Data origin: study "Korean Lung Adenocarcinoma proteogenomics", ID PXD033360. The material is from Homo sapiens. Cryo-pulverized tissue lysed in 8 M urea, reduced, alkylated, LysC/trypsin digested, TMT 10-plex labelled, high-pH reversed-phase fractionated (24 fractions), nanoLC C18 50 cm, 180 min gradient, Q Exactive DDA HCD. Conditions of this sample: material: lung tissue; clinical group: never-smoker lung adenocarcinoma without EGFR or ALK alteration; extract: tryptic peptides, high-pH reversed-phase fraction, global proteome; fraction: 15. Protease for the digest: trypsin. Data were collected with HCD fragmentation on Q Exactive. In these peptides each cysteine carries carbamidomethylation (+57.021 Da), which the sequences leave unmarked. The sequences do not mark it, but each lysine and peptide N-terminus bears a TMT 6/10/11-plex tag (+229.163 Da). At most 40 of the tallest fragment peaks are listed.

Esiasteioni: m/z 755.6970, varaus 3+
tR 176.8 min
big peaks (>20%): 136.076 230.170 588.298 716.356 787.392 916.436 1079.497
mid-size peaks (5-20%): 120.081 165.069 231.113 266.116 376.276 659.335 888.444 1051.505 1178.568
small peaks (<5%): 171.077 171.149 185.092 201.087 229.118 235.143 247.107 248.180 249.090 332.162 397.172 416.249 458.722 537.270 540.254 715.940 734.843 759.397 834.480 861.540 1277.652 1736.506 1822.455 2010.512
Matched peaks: 416.249 (b1 +W) | 588.298 (b3 +GD) | 659.335 (b4 +A) | 716.356 (b5 +G) | 787.392 (b6 +A) | 916.436 (b7 +E) | 1079.497 (b8 +Y) | 1178.568 (b9 +V) | 249.090 (y2-H2O) | 759.397 (a6) | 888.444 (a7) | 1051.505 (a8) | 201.087 (int(AE)) | 229.118 (int(VE)) | 120.081 (imm. F) | 136.076 (imm. Y) | 230.170 (whole tag)
Interpretation: WGDAGAEYVVESTGVFTTM(+15.99)
Assignment confidence: probable
Chemical formula: C98[13C]4H150N21[15N]O34S; Theoretical neutral mass: 2264.0510 Da; Precursor error: +8.0 ppm; Intensity explained: 80%; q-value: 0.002; Taxon: Homo sapiens; Measured neutral mass: 2264.069 Da; Specificity: one end was not made by the enzyme